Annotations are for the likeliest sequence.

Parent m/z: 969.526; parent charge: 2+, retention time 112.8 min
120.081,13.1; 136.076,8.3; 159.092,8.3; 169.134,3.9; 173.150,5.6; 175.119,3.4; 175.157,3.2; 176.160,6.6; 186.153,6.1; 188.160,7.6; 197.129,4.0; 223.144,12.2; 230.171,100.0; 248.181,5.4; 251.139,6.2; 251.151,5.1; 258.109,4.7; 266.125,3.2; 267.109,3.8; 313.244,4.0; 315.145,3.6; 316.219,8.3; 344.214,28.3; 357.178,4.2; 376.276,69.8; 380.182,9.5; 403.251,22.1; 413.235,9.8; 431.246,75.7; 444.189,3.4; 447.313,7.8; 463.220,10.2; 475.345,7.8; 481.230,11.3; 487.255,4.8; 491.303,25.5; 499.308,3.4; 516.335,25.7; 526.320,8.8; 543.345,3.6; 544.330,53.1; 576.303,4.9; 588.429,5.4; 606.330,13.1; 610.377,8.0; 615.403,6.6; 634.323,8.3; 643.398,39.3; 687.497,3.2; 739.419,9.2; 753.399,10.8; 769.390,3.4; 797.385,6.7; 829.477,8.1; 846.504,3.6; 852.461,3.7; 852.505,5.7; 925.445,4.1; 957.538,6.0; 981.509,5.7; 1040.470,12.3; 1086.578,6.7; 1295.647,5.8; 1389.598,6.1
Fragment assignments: 376.276 y1 | 491.303 y2 | 606.330 y3 | 753.399 y4 | 852.461 y5 | 981.509 y6 | 1295.647 y8 | 344.214 b1 | 431.246 b2 | 544.330 b3 | 643.398 b4 | 829.477 b5 | 957.538 b6 | 1086.578 b7 | 413.235 b2-18 | 526.320 b3-18 | 316.219 a1 | 403.251 a2 | 516.335 a3 | 615.403 a4 | 258.109 int(QE) | 315.145 int(WQ) | 357.178 int(QEV) | 444.189 int(WQE) | 120.081 imm. F | 159.092 imm. W | 230.171 intact tag
Candidate: [+229.1629]-NSIVWQEVFDDK[+229.1629], probability 99%
Formula: C83[13C]8H138N18[15N]2O26 | Cleavages seen: 11 of 11

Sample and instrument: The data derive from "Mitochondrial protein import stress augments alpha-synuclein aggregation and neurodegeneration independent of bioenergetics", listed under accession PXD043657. This sample is of Mus musculus origin. Digestion was done with trypsin. Instrument | Orbitrap Fusion Lumos.